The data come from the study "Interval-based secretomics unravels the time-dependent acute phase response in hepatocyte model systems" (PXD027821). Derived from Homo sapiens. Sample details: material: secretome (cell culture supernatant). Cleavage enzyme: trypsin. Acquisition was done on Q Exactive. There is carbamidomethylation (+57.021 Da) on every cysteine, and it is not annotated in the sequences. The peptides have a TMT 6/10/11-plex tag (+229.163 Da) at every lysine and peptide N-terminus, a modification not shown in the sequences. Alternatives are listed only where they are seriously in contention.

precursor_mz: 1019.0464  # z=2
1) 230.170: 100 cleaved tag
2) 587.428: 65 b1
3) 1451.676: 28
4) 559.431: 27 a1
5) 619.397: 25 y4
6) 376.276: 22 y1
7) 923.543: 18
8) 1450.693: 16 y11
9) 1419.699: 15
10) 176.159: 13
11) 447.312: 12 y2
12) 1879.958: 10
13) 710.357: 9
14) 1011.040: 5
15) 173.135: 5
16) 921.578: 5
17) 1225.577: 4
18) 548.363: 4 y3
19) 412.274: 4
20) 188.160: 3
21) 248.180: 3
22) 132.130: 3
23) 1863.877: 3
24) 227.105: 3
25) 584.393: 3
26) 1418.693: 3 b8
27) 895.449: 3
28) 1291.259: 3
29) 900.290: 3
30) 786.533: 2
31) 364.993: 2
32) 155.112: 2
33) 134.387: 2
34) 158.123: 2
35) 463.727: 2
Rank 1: KPENSECDATAK
Posterior probability: 90%
Chemical formula: C77[13C]12H148N19[15N]3O29S | Error: -1.7 ppm | Matched intensity: 64% | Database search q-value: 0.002 | Protein match: Sortilin (SORT1, Q99523) | Organism: Homo sapiens